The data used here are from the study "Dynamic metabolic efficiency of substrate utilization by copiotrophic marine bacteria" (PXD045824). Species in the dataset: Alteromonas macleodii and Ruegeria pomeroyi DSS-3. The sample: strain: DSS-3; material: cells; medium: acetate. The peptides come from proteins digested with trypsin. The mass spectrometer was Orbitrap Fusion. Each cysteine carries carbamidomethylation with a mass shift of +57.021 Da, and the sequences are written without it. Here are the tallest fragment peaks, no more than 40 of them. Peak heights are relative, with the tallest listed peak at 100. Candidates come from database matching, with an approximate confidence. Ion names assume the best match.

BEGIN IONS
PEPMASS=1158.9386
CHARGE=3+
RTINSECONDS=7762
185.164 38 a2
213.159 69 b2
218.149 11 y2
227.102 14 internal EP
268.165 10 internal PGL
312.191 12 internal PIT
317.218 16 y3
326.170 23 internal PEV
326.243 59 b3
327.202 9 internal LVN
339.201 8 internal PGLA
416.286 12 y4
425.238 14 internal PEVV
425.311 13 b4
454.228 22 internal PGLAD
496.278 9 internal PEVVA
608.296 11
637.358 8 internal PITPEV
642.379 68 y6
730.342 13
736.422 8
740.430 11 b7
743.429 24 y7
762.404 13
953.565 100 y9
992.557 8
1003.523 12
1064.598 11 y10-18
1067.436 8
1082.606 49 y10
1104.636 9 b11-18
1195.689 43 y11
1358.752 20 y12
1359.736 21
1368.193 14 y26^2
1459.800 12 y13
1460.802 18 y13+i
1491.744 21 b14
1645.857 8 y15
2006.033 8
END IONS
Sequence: VILVNSNPATIMTDPGLADATYIEPITPEVVAK and a sodium ion in place of a proton (+21.982 Da), position not fixed by the fragments
Assignment confidence: high
Protein: Carbamoyl phosphate synthase large chain (carB, Q5LUX9) | Location: 44-76 | Species: Ruegeria pomeroyi